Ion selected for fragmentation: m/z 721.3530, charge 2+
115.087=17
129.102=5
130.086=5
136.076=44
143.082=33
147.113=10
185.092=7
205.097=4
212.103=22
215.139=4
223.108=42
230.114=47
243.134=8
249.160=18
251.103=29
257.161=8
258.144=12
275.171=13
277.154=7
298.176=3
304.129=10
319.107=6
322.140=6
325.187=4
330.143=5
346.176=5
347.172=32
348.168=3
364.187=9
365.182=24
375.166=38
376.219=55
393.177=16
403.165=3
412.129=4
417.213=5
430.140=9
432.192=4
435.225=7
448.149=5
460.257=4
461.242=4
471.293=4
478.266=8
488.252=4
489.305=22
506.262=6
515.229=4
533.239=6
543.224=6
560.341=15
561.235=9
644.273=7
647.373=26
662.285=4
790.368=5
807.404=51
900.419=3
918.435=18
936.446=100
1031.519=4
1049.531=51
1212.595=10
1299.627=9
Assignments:
- 115.087: a2
- 129.102: y1-H2O
- 130.086: y1-NH3
- 136.076: Y immonium
- 143.082: b2
- 147.113: y1
- 212.103: b3-H2O
- 215.139: int(LT)
- 223.108: int(SY-CO)
- 230.114: b3
- 243.134: int(IE)
- 249.160: int(YI-CO)
- 251.103: int(SY)
- 257.161: y2-H2O
- 258.144: y2-NH3
- 275.171: y2
- 277.154: int(YI)
- 304.129: int(ASY-H2O)
- 319.107: int(C(cam)SA)
- 322.140: int(ASY)
- 346.176: int(SYI-H2O)
- 364.187: int(SYI)
- 365.182: a4
- 375.166: b4-H2O
- 376.219: y3
- 393.177: b4
- 403.165: int(IEC(cam))
- 432.192: int(C(cam)SAL)
- 435.225: int(ASYI)
- 448.149: int(EC(cam)SA)
- 471.293: y4-H2O
- 478.266: a5
- 488.252: b5-H2O
- 489.305: y4
- 506.262: b5
- 560.341: y5
- 647.373: y6
- 807.404: y7
- 918.435: y8-H2O
- 936.446: y8
- 1031.519: y9-H2O
- 1049.531: y9
- 1212.595: y10
- 1299.627: y11
Proposed sequence: AASYIEC(cam)SALTQK, very high
PTMs: carbamidomethylation on C7; Calculated mass: 1440.6919 Da; Share of listed intensity explained: 87%; Backbone bonds with an ion: 11 of 12; Measured neutral mass: 1440.691 Da; Order not fixed by the main ion series: none

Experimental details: Recorded for this sample: run type: standard. The peptide ions were fragmented by HCD. The sample consists of synthetic peptides.